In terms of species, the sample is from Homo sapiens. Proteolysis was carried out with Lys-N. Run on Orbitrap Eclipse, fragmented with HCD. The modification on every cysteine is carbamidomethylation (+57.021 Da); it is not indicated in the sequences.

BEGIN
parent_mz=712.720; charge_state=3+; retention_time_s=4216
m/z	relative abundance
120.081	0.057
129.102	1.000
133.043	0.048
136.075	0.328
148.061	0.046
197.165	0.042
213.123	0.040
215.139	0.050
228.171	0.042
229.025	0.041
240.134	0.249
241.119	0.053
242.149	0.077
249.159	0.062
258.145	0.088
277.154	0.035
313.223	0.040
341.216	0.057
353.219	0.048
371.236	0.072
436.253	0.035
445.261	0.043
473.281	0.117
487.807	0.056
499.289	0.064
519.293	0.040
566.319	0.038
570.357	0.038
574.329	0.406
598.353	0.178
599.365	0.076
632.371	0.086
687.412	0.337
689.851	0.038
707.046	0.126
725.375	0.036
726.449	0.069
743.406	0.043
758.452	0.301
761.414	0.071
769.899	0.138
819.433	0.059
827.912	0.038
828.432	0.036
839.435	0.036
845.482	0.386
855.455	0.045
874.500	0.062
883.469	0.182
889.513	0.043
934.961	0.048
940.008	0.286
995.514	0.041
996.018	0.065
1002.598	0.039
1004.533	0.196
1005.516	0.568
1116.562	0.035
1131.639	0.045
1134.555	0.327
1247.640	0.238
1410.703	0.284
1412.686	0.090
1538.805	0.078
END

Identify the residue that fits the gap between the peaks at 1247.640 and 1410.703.
The peaks are 163.063 apart, matching tyrosine (Y) with residue mass 163.063.

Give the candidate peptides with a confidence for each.
KEIGAVKYLECSALTQRGL (confidence 0.99)

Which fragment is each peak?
{"y9": 1005.516, "y5": 574.329, "y8": 845.482, "y6": 687.412, "imm(Y)": 136.075, "y10": 1134.555, "y7": 758.452, "y17 2+": 940.008, "y12": 1410.703, "b2-H2O": 240.134, "y11": 1247.640, "y18 2+": 1004.533, "y16 2+": 883.469, "b6": 598.353, "y13 2+": 769.899, "parent-NH3 3+": 707.046, "y4": 473.281, "b2": 258.145, "y13": 1538.805, "internal-IGA": 242.149, "b7": 726.449, "y18-NH3 2+": 996.018, "b5": 499.289, "internal-YL-CO": 249.159, "y14 2+": 819.433, "internal-IGAV": 341.216, "b2-NH3": 241.119, "internal-LT": 215.139, "imm(C(cam))": 133.043, "b3-H2O": 353.219, "b10": 1131.639, "b8 2+": 445.261, "b8": 889.513, "internal-VK": 228.171, "y18-H2O 2+": 995.514, "b9": 1002.598, "b10 2+": 566.319, "a6": 570.357, "b12 2+": 689.851, "b13 2+": 725.375, "y10-H2O": 1116.562, "b8-H2O 2+": 436.253, "internal-YL": 277.154}

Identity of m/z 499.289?
m/z 499.289 corresponds to b5, i.e. the first 5 residues (KEIGA), charge 1+.